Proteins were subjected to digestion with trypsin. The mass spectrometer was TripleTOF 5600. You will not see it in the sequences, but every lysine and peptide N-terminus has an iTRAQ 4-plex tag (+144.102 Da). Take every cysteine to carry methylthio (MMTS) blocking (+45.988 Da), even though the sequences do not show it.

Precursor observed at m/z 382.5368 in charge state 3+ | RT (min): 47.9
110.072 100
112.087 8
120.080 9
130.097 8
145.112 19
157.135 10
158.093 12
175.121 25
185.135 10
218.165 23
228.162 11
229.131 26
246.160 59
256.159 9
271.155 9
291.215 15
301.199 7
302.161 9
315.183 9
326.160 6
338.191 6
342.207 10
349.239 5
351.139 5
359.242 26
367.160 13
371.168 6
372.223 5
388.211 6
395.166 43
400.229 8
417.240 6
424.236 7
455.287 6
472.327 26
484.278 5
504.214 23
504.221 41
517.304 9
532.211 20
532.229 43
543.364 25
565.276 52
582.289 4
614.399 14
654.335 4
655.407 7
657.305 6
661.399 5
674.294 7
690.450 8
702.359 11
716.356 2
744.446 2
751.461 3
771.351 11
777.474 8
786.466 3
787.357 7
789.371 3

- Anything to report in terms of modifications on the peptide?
  None.

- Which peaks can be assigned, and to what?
  y1 = 175.121; y3 = 359.242; y4 = 472.327; y5 = 543.364; y6 = 614.399; y7 = 751.461; b1 = 246.160; b3 = 532.211; b5 = 674.294; b6 = 787.357; y1-NH3 = 158.093; y2-NH3 = 229.131; a1 = 218.165; a2 = 367.160; a3 = 504.221; Imm-H = 110.072; Imm-R-NH3 = 112.087

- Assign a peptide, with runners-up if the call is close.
  TCHAAIIAR 99%